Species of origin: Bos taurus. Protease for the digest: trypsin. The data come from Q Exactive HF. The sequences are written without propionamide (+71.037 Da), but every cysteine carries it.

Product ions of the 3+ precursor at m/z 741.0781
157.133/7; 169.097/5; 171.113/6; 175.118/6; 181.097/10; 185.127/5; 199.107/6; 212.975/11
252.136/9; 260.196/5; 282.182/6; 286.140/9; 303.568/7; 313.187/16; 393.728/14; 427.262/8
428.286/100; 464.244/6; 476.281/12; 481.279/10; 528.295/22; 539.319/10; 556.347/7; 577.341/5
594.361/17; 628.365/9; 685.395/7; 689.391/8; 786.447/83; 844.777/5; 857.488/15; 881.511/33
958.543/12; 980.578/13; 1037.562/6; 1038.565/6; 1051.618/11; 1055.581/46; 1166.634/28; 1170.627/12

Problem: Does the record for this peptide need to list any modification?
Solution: Modifications to report: none.

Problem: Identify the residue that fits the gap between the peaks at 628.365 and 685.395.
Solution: Subtraction gives 57.030, which matches the residue mass of glycine (G) (57.021).

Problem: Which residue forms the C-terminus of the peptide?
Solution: Arginine, R.

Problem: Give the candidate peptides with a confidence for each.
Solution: KTLLGDGPVVADPTAPNVTVTR
Conf.: 0.99

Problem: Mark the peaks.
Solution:
internal AP	169.097
internal LG	171.113
y1	175.118
internal PT-H2O	181.097
internal PT	199.107
internal LGD	286.140
y7 2+	393.728
y4	476.281
y10 2+	528.295
b6	628.365
b7	685.395
y6	689.391
y7	786.447
y8	857.488
b9	881.511
y9	958.543
b10	980.578
y10-H2O	1037.562
y10-NH3	1038.565
b11	1051.618
y10	1055.581
b12	1166.634
y11	1170.627